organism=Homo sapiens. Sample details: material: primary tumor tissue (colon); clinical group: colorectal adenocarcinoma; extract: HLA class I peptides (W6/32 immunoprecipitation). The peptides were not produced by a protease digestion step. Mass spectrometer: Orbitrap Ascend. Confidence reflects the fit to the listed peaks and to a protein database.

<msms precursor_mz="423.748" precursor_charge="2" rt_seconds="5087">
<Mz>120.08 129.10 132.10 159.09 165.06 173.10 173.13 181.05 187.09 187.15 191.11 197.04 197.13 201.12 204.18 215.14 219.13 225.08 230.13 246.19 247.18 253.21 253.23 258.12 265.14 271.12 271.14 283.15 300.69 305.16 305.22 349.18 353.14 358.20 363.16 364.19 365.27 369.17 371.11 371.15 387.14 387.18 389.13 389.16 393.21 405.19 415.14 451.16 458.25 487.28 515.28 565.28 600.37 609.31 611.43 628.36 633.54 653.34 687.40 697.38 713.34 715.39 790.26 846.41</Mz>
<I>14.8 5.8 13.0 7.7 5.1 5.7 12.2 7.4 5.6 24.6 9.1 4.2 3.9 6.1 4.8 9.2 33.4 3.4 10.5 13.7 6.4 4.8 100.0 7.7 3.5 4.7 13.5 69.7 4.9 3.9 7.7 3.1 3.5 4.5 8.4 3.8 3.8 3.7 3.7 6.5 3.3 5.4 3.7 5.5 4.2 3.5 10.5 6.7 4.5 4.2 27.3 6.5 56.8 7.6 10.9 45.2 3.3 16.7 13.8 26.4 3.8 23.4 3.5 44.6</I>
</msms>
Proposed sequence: MRVAGISL
Confidence: near certain
Modifications: none | Theoretical neutral mass: 845.4793 Da | Matched intensity: 33% | Backbone bonds with an ion: 4 of 7 | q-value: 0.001 | Protein match: ADP-ribosylhydrolase ARH3 (ADPRS, Q9NX46) | Residues: 155-162 | Precursor neutral mass: 845.481 Da | Stretches of unproven order: M1-A4
Annotation:
132.10,y1
201.12,y2-H2O
219.13,y2
271.12,b2-NH3
358.20,b7^2
458.25,b4
487.28,a5
515.28,b5
600.37,a6
628.36,b6
687.40,a7
697.38,b7-H2O
715.39,b7